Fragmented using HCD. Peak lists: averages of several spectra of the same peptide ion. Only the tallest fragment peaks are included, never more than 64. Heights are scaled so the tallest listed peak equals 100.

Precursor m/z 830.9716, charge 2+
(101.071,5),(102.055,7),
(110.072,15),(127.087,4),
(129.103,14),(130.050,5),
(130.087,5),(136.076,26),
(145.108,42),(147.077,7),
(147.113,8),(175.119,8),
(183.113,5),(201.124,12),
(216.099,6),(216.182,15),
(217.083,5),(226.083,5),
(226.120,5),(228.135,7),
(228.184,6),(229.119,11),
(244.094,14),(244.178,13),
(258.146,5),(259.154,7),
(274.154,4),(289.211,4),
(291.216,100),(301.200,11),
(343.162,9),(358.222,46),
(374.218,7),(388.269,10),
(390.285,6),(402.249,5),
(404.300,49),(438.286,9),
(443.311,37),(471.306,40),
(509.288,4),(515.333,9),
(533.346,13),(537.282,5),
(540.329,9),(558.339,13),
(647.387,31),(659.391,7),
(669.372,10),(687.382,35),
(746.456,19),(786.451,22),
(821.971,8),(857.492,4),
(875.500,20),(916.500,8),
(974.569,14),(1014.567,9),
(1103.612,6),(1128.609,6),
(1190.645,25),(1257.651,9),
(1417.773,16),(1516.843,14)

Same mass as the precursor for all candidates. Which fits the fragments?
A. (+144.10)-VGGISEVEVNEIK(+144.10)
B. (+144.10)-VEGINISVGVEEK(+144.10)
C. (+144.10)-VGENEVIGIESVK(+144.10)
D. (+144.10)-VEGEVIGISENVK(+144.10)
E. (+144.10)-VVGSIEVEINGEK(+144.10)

Which one? A, (+144.10)-VGGISEVEVNEIK(+144.10). Compare the matched b and y ions: 20 for A, 4 for B, 5 for C, 4 for D and 3 for E.

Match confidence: 99%
Assigned peaks: 102.055 = E immonium, 145.108 = cleaved tag, 183.113 = int(IS-H2O), 201.124 = int(IS), 216.099 = int(NE-CO), 216.182 = a1, 217.083 = int(SE), 226.083 = int(NE-H2O), 228.135 = int(GGI), 229.119 = int(EV), 244.094 = int(NE), 244.178 = b1, 258.146 = int(GIS), 291.216 = y1, 301.200 = b2, 343.162 = int(EVN), 358.222 = b3, 404.300 = y2, 443.311 = a4, 471.306 = b4, 515.333 = y3-H2O, 533.346 = y3, 540.329 = b5-H2O, 558.339 = b5, 647.387 = y4, 659.391 = a6, 669.372 = b6-H2O, 687.382 = b6, 746.456 = y5, 786.451 = b7, 821.971 = parent-H2O++, 857.492 = y6-H2O, 875.500 = y6, 974.569 = y7, 1014.567 = b9, 1103.612 = y8, 1128.609 = b10, 1190.645 = y9, 1257.651 = b11, 1417.773 = y12